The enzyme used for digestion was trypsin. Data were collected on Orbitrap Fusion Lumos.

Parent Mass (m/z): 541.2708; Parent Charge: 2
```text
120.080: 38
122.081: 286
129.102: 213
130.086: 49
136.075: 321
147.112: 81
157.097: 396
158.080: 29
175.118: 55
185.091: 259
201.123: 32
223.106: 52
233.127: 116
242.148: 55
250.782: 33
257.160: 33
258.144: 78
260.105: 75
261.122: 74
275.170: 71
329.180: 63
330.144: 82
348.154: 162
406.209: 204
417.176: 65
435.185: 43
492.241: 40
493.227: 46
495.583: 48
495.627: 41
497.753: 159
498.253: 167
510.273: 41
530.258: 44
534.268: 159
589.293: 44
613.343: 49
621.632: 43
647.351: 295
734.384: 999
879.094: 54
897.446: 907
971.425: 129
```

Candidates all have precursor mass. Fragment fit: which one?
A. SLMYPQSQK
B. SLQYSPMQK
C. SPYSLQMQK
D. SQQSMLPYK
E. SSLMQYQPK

C, SPYSLQMQK.

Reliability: 0.99
Explained peaks: y1-18 129.10, y1-17 130.09, immonium Y 136.08, y1 147.11, a2 157.10, b2 185.09, int SL 201.12, int PY-28 233.13, int LQ 242.15, y2-18 257.16, y2-17 258.14, int QM 260.11, int PY 261.12, y2 275.17, int SLQ 329.18, b3-18 330.14, b3 348.15, y3 406.21, b4-18 417.18, b4 435.19, int YSLQ 492.24, y8^2 497.75, y8^2 13C 498.25, b5-18 530.26, y4 534.27, int PYSLQ 589.29, y5 647.35, y6 734.38, y7 897.45